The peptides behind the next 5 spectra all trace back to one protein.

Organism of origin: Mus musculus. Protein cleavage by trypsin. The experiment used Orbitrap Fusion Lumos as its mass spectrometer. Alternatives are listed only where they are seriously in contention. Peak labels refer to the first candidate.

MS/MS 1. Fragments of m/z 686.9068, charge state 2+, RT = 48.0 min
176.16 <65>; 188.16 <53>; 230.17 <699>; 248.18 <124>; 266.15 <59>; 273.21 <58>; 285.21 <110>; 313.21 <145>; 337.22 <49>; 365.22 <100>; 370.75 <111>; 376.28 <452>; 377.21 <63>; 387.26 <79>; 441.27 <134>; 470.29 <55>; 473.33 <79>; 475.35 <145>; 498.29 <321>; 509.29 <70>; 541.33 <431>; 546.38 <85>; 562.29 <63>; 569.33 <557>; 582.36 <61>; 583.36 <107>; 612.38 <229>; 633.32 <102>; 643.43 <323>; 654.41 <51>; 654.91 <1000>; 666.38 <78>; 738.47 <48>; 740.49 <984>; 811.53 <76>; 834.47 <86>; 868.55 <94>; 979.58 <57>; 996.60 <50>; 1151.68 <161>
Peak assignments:
y1 +K(+229.16): 376.28
y2 +V: 475.35
y3 +A: 546.38
y4 +P: 643.43
y5 +P: 740.49
y5²⁺: 370.75
y6 +A: 811.53
y7 +G: 868.55
y8 +Q: 996.60
b1 +(+229.16)-M(+15.99): 377.21
b3 +QG: 562.29
b4 +A: 633.32
y8-NH3: 979.58
b2-CH4SO: 441.27
b3-CH4SO: 498.29
b4-CH4SO: 569.33
b5-CH4SO: 666.38
b7-CH4SO: 834.47
parent-CH4SO²⁺: 654.91
int(APP): 266.15
int(PPAV): 365.22
cleaved tag: 230.17
Peptide call: (+229.16)-M(+15.99)QGAPPAVK(+229.16)
Chance of being right: 0.99

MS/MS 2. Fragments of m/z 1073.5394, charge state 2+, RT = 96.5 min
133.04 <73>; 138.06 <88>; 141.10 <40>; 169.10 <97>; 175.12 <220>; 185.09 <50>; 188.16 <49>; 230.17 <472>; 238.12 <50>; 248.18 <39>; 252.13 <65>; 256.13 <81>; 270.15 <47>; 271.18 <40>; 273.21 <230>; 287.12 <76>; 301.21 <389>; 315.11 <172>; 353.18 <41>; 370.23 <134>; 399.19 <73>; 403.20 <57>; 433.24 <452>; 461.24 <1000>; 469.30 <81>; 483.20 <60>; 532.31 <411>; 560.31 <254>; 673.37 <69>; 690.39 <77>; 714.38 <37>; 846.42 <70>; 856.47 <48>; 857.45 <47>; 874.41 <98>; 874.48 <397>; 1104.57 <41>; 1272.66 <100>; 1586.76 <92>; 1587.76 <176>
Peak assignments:
y1 +R: 175.12
y6: 690.39
y8 +PS: 874.48
y10 +TE: 1104.57
y12 +PA: 1272.66
y15 +PGC(+57.02): 1586.76
b1 +(+229.16)-A: 301.21
b2 +C(+57.02): 461.24
b3 +V: 560.31
b5 +PG: 714.38
b6 +C(+57.02): 874.41
y2-NH3: 271.18
y6-NH3: 673.37
y8-H2O: 856.47
y8-NH3: 857.45
a1: 273.21
a2: 433.24
a3: 532.31
a6: 846.42
int(PA-CO): 141.10
int(PA): 169.10
int(PS): 185.09
int(SPA-H2O): 238.12
int(PAT-H2O): 252.13
int(SPA): 256.13
int(PAT): 270.15
int(PGC(+57.02)): 315.11
int(PSPA): 353.18
int(PATE): 399.19
int(PASF): 403.20
int(PGC(+57.02)PA): 483.20
imm. C(cam): 133.04
cleaved tag: 230.17
y15 isotope: 1587.76
Peptide call: (+229.16)-AC(+57.02)VPGC(+57.02)PATEPSPASFLR
Chance of being right: 0.99

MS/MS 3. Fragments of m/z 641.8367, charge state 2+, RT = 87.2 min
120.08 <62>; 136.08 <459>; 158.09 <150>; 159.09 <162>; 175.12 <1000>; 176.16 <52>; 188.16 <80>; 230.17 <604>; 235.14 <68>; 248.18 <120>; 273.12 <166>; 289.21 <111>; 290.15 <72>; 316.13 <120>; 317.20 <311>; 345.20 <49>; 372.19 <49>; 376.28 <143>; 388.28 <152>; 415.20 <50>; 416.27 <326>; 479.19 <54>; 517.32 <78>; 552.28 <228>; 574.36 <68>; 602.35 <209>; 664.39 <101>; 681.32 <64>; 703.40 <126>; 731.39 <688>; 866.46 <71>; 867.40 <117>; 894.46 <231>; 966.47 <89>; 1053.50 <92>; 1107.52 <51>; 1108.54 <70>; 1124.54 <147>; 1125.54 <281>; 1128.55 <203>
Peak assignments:
y1 +R: 175.12
y2 +D: 290.15
y4 +YV: 552.28
y5 +E: 681.32
y6 +W: 867.40
y7 +V: 966.47
b1 +(+229.16)-S: 317.20
b2 +V: 416.27
b3 +W: 602.35
b4 +E: 731.39
b5 +Y: 894.46
b7 +VD: 1108.54
y1-NH3: 158.09
y2-NH3: 273.12
y3-NH3: 372.19
a1: 289.21
a2: 388.28
a3: 574.36
a4: 703.40
a5: 866.46
int(WE): 316.13
int(VWE): 415.20
int(WEY): 479.19
imm. Y: 136.08
imm. W: 159.09
cleaved tag: 230.17
Peptide call: (+229.16)-SVWEYVDR
Chance of being right: 0.99

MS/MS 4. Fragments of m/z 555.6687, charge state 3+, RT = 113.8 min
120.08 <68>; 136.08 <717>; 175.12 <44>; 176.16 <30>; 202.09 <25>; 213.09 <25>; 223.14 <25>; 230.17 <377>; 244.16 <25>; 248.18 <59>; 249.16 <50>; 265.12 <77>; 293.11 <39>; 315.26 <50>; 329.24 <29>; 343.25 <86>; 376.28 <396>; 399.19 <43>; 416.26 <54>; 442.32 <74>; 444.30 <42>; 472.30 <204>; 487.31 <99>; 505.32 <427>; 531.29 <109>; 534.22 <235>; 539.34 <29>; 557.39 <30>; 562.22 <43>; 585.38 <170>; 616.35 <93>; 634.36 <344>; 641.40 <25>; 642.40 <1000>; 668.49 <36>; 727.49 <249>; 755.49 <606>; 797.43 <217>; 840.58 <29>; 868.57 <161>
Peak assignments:
y1 +K(+229.16): 376.28
y2 +E: 505.32
y3 +E: 634.36
y4 +Y: 797.43
b1 +(+229.16)-I: 343.25
b2 +E: 472.30
b3 +L: 585.38
b4 +G: 642.40
b5 +L: 755.49
b6 +L: 868.57
y2-H2O: 487.31
y2-H2O²⁺: 244.16
y3-H2O: 616.35
a1: 315.26
a2: 444.30
a3: 557.39
a5: 727.49
a6: 840.58
int(YE-CO): 265.12
int(YE): 293.11
imm. Y: 136.08
cleaved tag: 230.17
Peptide call: (+229.16)-IELGLLYEEK(+229.16)
Chance of being right: 0.99

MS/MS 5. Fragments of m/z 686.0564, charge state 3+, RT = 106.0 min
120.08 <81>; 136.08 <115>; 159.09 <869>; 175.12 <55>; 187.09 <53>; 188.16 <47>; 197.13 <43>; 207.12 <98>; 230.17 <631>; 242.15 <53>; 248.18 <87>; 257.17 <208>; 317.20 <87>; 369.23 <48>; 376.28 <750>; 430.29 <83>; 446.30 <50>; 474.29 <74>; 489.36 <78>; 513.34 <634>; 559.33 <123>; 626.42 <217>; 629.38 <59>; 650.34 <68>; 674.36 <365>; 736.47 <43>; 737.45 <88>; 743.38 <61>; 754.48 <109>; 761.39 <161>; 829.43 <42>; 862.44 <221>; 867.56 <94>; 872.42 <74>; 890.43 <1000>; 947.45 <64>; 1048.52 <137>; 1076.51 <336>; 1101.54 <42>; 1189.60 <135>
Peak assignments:
y1 +K(+229.16): 376.28
y2 +H: 513.34
y2²⁺: 257.17
y3 +I: 626.42
y4 +Q: 754.48
y5 +I: 867.56
b1 +(+229.16)-S: 317.20
b2 +L: 430.29
b3 +E: 559.33
b4 +D: 674.36
b5 +S: 761.39
b6 +E: 890.43
b7 +W: 1076.51
b8 +L: 1189.60
y4-H2O: 736.47
y4-NH3: 737.45
y4-NH3²⁺: 369.23
b5-H2O: 743.38
b6-H2O: 872.42
a6: 862.44
a7: 1048.52
int(IQ): 242.15
imm. W: 159.09
cleaved tag: 230.17
Peptide call: (+229.16)-SLEDSEWLIQIHK(+229.16)
Chance of being right: 0.99

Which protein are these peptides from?
Myotubularin-related protein 5 (Sbf1, Q6ZPE2).